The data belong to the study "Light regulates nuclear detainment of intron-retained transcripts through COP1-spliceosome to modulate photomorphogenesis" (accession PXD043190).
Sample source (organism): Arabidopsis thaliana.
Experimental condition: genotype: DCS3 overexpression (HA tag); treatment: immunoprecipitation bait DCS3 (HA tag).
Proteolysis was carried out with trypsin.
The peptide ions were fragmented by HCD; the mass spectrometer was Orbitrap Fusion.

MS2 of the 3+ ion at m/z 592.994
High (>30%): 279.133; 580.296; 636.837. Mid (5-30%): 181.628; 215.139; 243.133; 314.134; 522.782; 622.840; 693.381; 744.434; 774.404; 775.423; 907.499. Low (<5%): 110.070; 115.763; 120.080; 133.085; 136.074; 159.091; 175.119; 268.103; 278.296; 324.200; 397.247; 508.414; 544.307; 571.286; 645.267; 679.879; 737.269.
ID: RLFVLDYHDLLLPY [high, 99%]
Calculated mass: 1775.9610 Da
Bonds covered: 7 of 13
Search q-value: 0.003
Neutral mass: 1775.960 Da
Residues whose order the peaks leave open: R1-D6, P13-Y14
Peak identities: 110.070 is imm. H, 120.080 is imm. F, 136.074 is imm. Y, 279.133 is y_2+, 522.782 is b_8++, 571.286 is b_9-H2O++, 580.296 is b_9++, 636.837 is b_10++, 693.381 is b_11++, 744.434 is b_6+, 907.499 is b_7+